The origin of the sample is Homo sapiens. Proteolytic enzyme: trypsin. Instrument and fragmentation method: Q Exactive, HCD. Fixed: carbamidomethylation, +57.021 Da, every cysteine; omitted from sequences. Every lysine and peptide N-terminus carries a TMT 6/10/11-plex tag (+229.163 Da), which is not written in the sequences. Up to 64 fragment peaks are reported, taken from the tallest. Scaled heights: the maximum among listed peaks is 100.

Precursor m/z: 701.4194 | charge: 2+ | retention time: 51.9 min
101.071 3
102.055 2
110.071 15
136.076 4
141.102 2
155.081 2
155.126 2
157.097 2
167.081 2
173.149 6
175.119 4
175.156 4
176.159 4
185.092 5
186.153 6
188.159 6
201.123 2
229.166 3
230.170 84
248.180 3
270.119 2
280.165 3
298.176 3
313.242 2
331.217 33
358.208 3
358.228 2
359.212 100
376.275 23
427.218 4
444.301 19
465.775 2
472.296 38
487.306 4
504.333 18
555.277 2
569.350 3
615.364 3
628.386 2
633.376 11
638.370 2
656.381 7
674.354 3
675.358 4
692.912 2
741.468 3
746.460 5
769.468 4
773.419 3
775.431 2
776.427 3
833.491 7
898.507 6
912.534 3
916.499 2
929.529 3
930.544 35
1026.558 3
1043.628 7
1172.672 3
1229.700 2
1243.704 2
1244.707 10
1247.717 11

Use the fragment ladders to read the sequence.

Precursor m/z = 701.4194, charge = 2+, neutral mass = 1400.824 Da.

The y series is read from the C-terminus and starts from water plus a proton (19.018):
y1 376.275: +357.257 = K(+229.16)
y2 504.333: +128.058 = Q
y3 633.376: +129.043 = E
y4 746.460: +113.084 = L/I
y5 833.491: +87.031 = S
y6 930.544: +97.053 = P
y7 1043.628: +113.084 = L/I
From the end of the y ladder to the whole peptide (MH+): 358.20 = E with the terminal +229.16

The b ions, taken from the N-terminus, build up from a proton (1.007):
b1 359.212: +358.205 = E with the terminal +229.16
b2 472.296: +113.084 = L/I
b3 569.350: +97.054 = P
b4 656.381: +87.031 = S
b5 769.468: +113.087 = L/I
b6 898.507: +129.039 = E
b7 1026.558: +128.051 = Q
Remaining mass between the last b ion and MH+ - H2O: 357.26 = K(+229.16)

The matching sequence is ELPSLEQK, which has a calculated mass of 1400.828 Da. The steps do not tell L from I, so the letters chosen there are not shown by the ladders.

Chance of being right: 0.99
Ions assigned:
| m/z | ion |
|---|---|
| 101.071 | immonium Q |
| 102.055 | immonium E |
| 157.097 | int. PS-CO |
| 167.081 | int. PS-H2O |
| 185.092 | int. PS |
| 201.123 | int. SL |
| 230.170 | whole tag |
| 280.165 | int. LPS-H2O |
| 298.176 | int. LPS |
| 331.217 | a1 |
| 359.212 | b1 |
| 376.275 | y1 |
| 427.218 | int. PSLE |
| 444.301 | a2 |
| 465.775 | y6 2+ |
| 472.296 | b2 |
| 487.306 | y2-NH3 |
| 504.333 | y2 |
| 555.277 | int. PSLEQ |
| 569.350 | b3 |
| 615.364 | y3-H2O |
| 628.386 | a4 |
| 633.376 | y3 |
| 638.370 | b4-H2O |
| 656.381 | b4 |
| 692.912 | precursor-NH3 2+ |
| 741.468 | a5 |
| 746.460 | y4 |
| 769.468 | b5 |
| 833.491 | y5 |
| 898.507 | b6 |
| 912.534 | y6-H2O |
| 930.544 | y6 |
| 1026.558 | b7 |
| 1043.628 | y7 |